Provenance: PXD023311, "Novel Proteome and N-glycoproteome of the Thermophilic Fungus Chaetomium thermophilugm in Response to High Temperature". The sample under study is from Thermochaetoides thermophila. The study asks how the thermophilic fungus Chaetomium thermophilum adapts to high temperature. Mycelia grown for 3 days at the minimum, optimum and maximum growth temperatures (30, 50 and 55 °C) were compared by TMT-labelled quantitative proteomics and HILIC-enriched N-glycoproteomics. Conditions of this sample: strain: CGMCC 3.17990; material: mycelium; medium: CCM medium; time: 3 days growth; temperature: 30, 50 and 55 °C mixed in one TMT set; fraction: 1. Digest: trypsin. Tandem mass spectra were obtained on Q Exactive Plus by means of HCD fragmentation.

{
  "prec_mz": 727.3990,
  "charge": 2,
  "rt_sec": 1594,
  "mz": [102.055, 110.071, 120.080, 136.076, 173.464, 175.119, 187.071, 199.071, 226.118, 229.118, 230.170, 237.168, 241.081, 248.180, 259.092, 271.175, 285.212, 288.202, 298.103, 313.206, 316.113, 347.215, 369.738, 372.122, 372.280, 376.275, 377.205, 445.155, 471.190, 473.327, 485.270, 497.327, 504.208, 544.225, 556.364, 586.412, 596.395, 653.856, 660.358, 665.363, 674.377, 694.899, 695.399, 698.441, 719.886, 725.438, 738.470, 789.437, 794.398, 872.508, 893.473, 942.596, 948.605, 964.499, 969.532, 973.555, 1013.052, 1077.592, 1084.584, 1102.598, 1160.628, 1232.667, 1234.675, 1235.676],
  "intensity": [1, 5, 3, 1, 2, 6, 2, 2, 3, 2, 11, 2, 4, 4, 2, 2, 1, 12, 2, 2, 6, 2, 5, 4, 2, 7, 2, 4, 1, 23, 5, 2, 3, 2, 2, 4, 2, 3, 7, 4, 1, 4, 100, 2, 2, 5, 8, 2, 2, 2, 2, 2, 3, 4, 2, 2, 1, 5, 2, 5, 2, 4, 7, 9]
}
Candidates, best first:
1. [TMT6plex]-M[Oxidation]LAVEFTEIR (highly likely, 90%)
Monoisotopic mass: 1452.7849 Da | Share of listed intensity explained: 52% | Bond coverage: 7 of 9 | Observed mass: 1452.783 Da
Peak identities:
y1: 175.119
y2: 288.202
y5: 665.363
y6: 794.398
y7: 893.473
y8: 964.499
y9: 1077.592
b1: 377.205
b5: 789.437
y2-NH3: 271.175
b3-CH4SO: 497.327
b4-CH4SO: 596.395
b5-CH4SO: 725.438
b6-CH4SO: 872.508
b7-CH4SO: 973.555
b8-CH4SO: 1102.598
p-CH4SO++: 695.399
E immonium: 102.055
F immonium: 120.080
cleaved tag: 230.170